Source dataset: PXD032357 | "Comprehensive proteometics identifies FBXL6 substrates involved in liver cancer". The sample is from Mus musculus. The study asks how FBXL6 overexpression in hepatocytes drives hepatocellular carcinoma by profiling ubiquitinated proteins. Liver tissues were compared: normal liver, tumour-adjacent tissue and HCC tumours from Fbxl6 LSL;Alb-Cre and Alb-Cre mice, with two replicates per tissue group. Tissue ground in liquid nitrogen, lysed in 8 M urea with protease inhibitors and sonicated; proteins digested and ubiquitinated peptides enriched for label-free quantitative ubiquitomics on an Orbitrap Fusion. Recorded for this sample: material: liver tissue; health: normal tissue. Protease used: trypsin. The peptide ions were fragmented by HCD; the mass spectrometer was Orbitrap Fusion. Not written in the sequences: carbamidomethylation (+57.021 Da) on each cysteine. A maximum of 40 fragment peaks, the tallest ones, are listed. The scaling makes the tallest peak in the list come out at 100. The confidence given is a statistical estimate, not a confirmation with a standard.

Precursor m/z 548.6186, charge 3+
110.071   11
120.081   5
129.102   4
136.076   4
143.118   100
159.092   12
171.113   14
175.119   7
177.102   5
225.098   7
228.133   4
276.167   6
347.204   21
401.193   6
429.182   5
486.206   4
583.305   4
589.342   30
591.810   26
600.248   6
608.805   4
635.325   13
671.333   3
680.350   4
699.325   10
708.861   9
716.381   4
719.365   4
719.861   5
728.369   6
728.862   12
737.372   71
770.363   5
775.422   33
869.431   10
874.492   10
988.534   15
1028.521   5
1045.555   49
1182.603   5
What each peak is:
y1+ 175.119
y2+ 276.167
y3+ 347.204
y4+ 589.342
y5+ 775.422
y6+ 874.492
y7+ 988.534
y8+ 1045.555
y9+ 1182.603
y9++ 591.810
y10++ 635.325
y11++ 708.861
y12++ 737.372
b2+ 171.113
b3+ 228.133
b8+ 770.363
b9+ 869.431
y8-NH3+ 1028.521
y12-H2O++ 728.369
y12-NH3++ 728.862
a2+ 143.118
SH internal 225.098
imm H 110.071
imm F 120.081
imm W 159.092
Peptide candidates:
1) GIGFSHGNVWK[GG]ATR [0.99]
Elemental formula: C73H110N24O20
Theoretical neutral mass: 1642.8328 Da
Share of listed intensity explained: 87%
Cleavages seen: 12 of 13
Stretches of unproven order: G1-I2